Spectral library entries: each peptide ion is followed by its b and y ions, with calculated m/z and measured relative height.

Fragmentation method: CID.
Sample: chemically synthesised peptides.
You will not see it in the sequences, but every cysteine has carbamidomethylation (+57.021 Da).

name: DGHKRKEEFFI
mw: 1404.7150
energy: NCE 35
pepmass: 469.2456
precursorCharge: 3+
mz: [132.102, 173.056, 279.170, 297.659, 310.115, 361.706, 406.713, 438.210, 484.764, 490.749, 548.811, 555.281, 564.283, 594.311, 617.341, 645.851, 684.324, 722.406, 812.419, 851.448, 968.520, 980.491]
height: [3, 2, 30, 2, 7, 3, 5, 5, 4, 26, 15, 27, 100, 3, 11, 3, 1, 1, 1, 1, 1, 1]
label: ["y1", "b2", "y2", "b5++", "b3", "b6++", "y6++", "b4", "y7++", "b8++", "y8++", "y4", "b9++", "b5", "y9++", "y10++", "y5", "b6", "y6", "b7", "y7", "b8"]

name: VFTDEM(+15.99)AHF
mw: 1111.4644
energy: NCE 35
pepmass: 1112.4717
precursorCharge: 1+
mz: [348.192, 374.182, 463.219, 521.218, 592.261, 650.260, 739.297, 765.287, 810.334, 866.335, 947.393, 1013.403]
height: [1, 5, 2, 10, 2, 14, 4, 10, 14, 14, 100, 5]
label: ["b3", "y3", "b4", "y4", "b5", "y5", "b6", "y6", "b7", "y7", "b8", "y8"]

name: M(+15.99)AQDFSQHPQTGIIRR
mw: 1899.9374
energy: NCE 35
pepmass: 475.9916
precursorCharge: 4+
mz: [166.114, 175.119, 219.080, 222.656, 239.157, 279.198, 314.194, 331.220, 347.138, 358.232, 359.881, 402.567, 422.262, 431.578, 444.304, 462.165, 470.788, 480.600, 481.195, 518.943, 529.722, 539.317, 557.388, 561.629, 576.283, 593.751, 603.347, 609.234, 614.410, 644.275, 646.863, 672.786, 696.266, 715.457, 720.397, 729.328, 777.910, 785.870, 824.324, 841.940, 843.516, 1077.628]
height: [1, 3, 9, 1, 1, 1, 6, 1, 9, 2, 9, 7, 4, 50, 37, 21, 19, 18, 18, 100, 1, 15, 4, 73, 4, 1, 7, 4, 2, 1, 11, 1, 1, 1, 9, 1, 6, 1, 1, 1, 1, 1]
label: ["y2++", "y1", "b2", "y3++", "y6+++", "y4++", "y8+++", "y2", "b3", "y6++", "y9+++", "y10+++", "y7++", "y11+++", "y3", "b4", "y8++", "y12+++", "b8++", "y13+++", "b9++", "y9++", "y4", "y14+++", "b15+++", "b10++", "y10++", "b5", "y5", "b11++", "y11++", "b12++", "b6", "y6", "y12++", "b13++", "y13++", "b14++", "b7", "y14++", "y7", "y9"]

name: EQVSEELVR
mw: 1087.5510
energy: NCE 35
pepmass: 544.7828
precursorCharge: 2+
mz: [175.119, 258.108, 274.187, 323.182, 357.177, 366.698, 387.271, 416.232, 444.209, 480.261, 516.314, 573.251, 645.357, 702.294, 732.389, 815.378, 831.457, 914.447, 959.516]
height: [25, 6, 28, 1, 4, 1, 26, 13, 1, 3, 50, 1, 29, 1, 100, 2, 34, 3, 1]
label: ["y1", "b2", "y2", "y5++", "b3", "y6++", "y3", "y7++", "b4", "y8++", "y4", "b5", "y5", "b6", "y6", "b7", "y7", "b8", "y8"]

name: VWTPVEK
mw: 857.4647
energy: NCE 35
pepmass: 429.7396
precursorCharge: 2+
mz: [147.113, 236.642, 276.155, 286.155, 287.166, 375.224, 380.205, 387.203, 472.277, 484.255, 573.324, 583.324, 712.366, 759.404]
height: [1, 1, 1, 55, 10, 1, 2, 7, 14, 1, 100, 1, 3, 10]
label: ["y1", "y4++", "y2", "b2", "y5++", "y3", "y6++", "b3", "y4", "b4", "y5", "b5", "b6", "y6"]

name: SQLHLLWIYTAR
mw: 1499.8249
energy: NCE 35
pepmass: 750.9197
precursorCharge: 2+
mz: [216.098, 246.156, 329.182, 347.204, 405.219, 466.241, 496.290, 510.267, 518.303, 577.821, 579.325, 586.832, 623.351, 628.345, 643.374, 692.409, 707.404, 809.430, 878.488, 922.515, 991.572, 1035.599, 1154.636, 1172.657, 1255.683, 1285.742, 1326.720]
height: [2, 2, 4, 6, 1, 22, 1, 29, 1, 3, 45, 50, 32, 6, 24, 52, 8, 82, 17, 100, 18, 59, 6, 29, 2, 6, 2]
label: ["b2", "y2", "b3", "y3", "y6++", "b4", "b8++", "y4", "y8++", "b9++", "b5", "y9++", "y5", "b10++", "y10++", "b6", "y11++", "y6", "b7", "y7", "b8", "y8", "b9", "y9", "b10", "y10", "b11"]